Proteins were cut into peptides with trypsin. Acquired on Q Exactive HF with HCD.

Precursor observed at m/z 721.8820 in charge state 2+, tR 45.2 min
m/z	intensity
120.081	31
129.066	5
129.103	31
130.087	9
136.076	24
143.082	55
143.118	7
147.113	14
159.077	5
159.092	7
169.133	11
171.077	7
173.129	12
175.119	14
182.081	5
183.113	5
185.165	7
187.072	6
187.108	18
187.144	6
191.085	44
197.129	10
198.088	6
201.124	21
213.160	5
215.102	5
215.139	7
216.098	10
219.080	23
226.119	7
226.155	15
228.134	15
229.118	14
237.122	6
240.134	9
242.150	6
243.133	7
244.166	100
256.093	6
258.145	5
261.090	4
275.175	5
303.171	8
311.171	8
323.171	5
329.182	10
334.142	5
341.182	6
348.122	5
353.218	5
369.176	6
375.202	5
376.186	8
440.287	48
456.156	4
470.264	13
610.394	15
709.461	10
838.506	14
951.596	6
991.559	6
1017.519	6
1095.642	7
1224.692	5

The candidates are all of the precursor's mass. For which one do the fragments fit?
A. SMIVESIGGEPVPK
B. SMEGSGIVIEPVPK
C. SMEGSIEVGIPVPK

C. Matching the b and y ions to the spectrum gives 5 for A, 8 for B and 11 for C.

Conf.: firm, 99%
Ions assigned: 147.113 [y1], 244.166 [y2], 440.287 [y4], 610.394 [y6], 709.461 [y7], 838.506 [y8], 951.596 [y9], 1095.642 [y11], 1224.692 [y12], 219.080 [b2], 348.122 [b3], 129.103 [y1-H2O], 130.087 [y1-NH3], 226.155 [y2-H2O], 191.085 [a2], 240.134 [GSI-H2O internal], 258.145 [GSI internal]